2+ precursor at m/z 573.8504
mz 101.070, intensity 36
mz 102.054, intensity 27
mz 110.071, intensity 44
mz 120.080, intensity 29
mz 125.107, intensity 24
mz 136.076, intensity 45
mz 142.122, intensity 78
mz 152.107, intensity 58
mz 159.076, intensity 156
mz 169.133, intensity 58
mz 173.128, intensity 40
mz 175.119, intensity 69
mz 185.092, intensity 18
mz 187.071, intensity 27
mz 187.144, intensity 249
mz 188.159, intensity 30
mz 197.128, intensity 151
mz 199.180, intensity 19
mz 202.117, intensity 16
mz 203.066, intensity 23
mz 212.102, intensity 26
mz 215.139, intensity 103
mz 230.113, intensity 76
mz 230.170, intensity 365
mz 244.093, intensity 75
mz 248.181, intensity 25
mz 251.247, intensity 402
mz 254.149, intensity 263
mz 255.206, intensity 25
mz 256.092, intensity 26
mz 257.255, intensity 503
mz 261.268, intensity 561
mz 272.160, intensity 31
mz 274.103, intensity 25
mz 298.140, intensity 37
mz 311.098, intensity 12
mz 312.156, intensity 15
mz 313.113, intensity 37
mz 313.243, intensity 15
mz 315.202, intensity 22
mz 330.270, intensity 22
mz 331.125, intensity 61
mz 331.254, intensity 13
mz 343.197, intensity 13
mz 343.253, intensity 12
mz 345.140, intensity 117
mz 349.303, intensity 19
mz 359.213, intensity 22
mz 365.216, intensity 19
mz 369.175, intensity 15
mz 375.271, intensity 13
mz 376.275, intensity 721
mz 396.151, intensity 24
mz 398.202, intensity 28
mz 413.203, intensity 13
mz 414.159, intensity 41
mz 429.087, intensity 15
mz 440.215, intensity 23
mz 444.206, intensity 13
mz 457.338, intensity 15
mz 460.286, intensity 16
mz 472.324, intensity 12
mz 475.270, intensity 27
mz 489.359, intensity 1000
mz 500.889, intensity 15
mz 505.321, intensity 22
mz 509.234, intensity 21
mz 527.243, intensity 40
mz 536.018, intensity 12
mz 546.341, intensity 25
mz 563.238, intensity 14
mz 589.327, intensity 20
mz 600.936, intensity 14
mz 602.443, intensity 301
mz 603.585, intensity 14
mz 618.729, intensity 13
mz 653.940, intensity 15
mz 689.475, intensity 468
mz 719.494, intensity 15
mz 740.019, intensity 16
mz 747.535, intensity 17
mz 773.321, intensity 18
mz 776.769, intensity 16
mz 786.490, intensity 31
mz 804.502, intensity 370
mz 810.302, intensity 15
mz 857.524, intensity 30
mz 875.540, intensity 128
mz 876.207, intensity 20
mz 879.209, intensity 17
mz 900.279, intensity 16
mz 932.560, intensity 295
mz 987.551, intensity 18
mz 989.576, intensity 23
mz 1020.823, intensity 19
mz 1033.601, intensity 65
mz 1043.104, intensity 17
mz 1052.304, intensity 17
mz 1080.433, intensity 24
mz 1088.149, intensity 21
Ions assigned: 376.275 [y1], 489.359 [y2], 602.443 [y3], 689.475 [y4], 804.502 [y5], 875.540 [y6], 932.560 [y7], 1033.601 [y8], 215.139 [b2], 272.160 [b3], 343.197 [b4], 786.490 [y5-H2O], 857.524 [y6-H2O], 197.128 [b2-H2O], 254.149 [b3-H2O], 440.215 [b5-H2O], 527.243 [b6-H2O], 187.144 [a2], 315.202 [a4], 159.076 [internal TG], 187.071 [internal AD], 203.066 [internal DS], 212.102 [internal TGA-H2O], 230.113 [internal TGA], 244.093 [internal GAD], 256.092 [internal ADS-H2O], 274.103 [internal ADS], 331.125 [internal GADS], 345.140 [internal TGAD], 230.170 [intact tag]
Proposed sequence: LTGADSLLK(tmt) 99%
Modified residues: a TMT 6/10/11-plex tag on K9; Formula: C48[13C]4H92N11[15N]O16; Mass error: +0.3 ppm; Share of listed intensity explained: 64%; Source protein: Sodium/potassium-transporting ATPase subunit beta (MGAL_10B069418, A0A8B6G2E0)

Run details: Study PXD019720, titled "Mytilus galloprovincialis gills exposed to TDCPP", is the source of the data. Organism of origin: Mytilus galloprovincialis. Experimental condition: run type: fraction series; material: gills; mixed conditions: control, solvent control (acetone) and TDCPP 10 µg/L at 7 and 28 days; extract: high pH reversed-phase peptide fraction; fraction: fraction 4. Enzyme: trypsin. Acquired on LTQ Orbitrap Elite.